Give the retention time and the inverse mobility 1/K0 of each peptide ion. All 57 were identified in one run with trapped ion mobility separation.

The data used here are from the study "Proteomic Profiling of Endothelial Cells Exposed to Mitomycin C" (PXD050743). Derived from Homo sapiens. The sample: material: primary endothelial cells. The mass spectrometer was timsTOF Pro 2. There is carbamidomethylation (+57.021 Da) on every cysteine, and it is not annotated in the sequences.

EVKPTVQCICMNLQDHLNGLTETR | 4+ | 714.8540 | 45.6 min | 0.941
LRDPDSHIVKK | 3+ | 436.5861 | 7.1 min | 0.764
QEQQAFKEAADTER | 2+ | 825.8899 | 10.2 min | 1.040
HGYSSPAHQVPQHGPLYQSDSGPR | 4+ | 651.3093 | 13.5 min | 0.930
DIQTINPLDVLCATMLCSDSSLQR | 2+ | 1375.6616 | 63.3 min | 1.412
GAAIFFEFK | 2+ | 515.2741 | 49.7 min | 0.851
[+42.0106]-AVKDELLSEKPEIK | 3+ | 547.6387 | 61.5 min | 0.859
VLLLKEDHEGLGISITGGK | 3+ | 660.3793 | 38.8 min | 0.929
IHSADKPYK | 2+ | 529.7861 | 5.5 min | 0.870
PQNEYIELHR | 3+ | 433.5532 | 16.2 min | 0.726
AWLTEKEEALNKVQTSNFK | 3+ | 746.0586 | 30.1 min | 1.020
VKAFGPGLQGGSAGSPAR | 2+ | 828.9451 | 16.9 min | 1.085
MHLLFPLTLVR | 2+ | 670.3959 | 58.3 min | 0.976
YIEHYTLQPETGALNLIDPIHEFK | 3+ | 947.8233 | 54.5 min | 1.149
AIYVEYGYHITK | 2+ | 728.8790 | 26.4 min | 1.065
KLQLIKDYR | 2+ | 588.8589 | 15.9 min | 0.942
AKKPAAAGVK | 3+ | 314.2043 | 0.4 min | 0.682
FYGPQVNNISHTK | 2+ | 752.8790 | 18.4 min | 1.071
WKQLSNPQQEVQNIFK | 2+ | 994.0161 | 41.4 min | 1.206
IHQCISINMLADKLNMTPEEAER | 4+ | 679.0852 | 45.8 min | 0.943
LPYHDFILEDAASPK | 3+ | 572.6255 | 38.3 min | 0.848
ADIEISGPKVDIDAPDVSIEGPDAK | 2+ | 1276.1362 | 45.3 min | 1.311
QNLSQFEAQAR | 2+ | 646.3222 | 18.0 min | 0.955
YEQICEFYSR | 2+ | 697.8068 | 26.2 min | 0.983
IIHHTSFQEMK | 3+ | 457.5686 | 10.3 min | 0.784
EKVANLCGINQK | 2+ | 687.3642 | 13.1 min | 0.981
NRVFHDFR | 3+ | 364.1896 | 10.8 min | 0.721
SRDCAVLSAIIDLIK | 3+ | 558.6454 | 61.7 min | 0.863
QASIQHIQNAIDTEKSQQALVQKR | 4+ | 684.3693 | 22.9 min | 0.950
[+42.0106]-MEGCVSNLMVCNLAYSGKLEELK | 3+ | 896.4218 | 57.7 min | 1.125
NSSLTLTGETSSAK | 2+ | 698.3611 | 16.2 min | 1.003
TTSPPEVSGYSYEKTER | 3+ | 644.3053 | 15.9 min | 0.916
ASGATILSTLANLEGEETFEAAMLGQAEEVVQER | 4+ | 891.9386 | 63.6 min | 1.099
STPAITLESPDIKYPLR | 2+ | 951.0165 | 42.5 min | 1.172
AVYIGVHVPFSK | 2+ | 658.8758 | 38.3 min | 0.985
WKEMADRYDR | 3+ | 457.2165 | 10.5 min | 0.772
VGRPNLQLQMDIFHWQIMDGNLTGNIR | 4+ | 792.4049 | 59.5 min | 1.026
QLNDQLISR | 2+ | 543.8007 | 18.9 min | 0.894
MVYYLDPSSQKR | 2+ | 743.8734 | 22.0 min | 1.042
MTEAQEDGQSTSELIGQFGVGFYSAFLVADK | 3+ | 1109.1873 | 62.6 min | 1.253
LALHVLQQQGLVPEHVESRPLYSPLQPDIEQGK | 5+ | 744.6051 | 47.3 min | 1.059
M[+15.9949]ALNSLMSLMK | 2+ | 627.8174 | 38.3 min | 0.932
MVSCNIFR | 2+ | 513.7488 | 24.9 min | 0.857
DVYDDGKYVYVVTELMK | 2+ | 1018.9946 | 56.1 min | 1.220
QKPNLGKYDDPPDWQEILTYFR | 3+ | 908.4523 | 58.2 min | 0.991
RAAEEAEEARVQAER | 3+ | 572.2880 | 7.9 min | 0.879
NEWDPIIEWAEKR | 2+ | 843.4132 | 51.9 min | 1.099
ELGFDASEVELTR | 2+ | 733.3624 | 39.4 min | 1.020
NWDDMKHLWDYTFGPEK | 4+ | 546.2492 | 53.0 min | 0.847
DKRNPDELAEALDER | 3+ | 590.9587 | 22.9 min | 0.827
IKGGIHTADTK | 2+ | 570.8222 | 6.1 min | 0.912
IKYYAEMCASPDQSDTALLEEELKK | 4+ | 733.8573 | 39.4 min | 0.968
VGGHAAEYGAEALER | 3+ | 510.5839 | 15.6 min | 0.831
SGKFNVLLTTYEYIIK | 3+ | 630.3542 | 57.3 min | 0.845
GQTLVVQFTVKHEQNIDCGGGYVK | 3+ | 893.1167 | 32.3 min | 1.047
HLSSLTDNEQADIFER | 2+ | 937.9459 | 30.1 min | 1.121
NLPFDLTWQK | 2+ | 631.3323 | 51.2 min | 0.920